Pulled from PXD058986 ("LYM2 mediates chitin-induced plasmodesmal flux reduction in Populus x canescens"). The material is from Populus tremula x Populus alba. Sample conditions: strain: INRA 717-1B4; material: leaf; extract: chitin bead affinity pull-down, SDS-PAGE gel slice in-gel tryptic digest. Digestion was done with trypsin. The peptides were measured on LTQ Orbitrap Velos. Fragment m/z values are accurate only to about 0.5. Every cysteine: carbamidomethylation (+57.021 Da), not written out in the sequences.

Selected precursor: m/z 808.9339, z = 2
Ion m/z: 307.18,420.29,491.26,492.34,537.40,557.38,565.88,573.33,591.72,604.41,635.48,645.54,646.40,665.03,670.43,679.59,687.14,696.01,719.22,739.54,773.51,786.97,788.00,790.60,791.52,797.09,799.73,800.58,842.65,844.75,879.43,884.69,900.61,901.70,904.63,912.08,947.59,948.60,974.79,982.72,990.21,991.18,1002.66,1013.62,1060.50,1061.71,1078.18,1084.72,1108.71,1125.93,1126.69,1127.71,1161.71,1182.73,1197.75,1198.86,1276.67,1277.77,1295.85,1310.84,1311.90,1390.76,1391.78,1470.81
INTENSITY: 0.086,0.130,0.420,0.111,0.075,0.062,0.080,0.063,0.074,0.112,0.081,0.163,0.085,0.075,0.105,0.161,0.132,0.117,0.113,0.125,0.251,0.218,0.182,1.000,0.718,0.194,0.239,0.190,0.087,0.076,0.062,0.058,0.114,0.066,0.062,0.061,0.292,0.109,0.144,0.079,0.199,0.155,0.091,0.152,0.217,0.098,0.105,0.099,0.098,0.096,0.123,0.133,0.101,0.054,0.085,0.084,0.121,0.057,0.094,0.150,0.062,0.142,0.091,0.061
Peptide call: LINDTLDDLIAICK 99%
Mods: only the fixed ones | Chemical formula: C70H121N17O24S | Calculated mass: 1615.8491 Da | Stretches of unproven order: none
Peak labels:
307.18 y2
420.29 y3
491.26 y4
492.34 y4 iso1
557.38 b5
604.41 y5
670.43 b6
696.01 y12++
900.61 b8
901.70 b8 iso1
947.59 y8
948.60 y8 iso1
1013.62 b9
1060.50 y9
1108.71 b10-H2O
1126.69 b10
1161.71 y10
1197.75 b11
1276.67 y11
1277.77 y11 iso1
1310.84 b12
1311.90 b12 iso1
1390.76 y12
1391.78 y12 iso1
1470.81 b13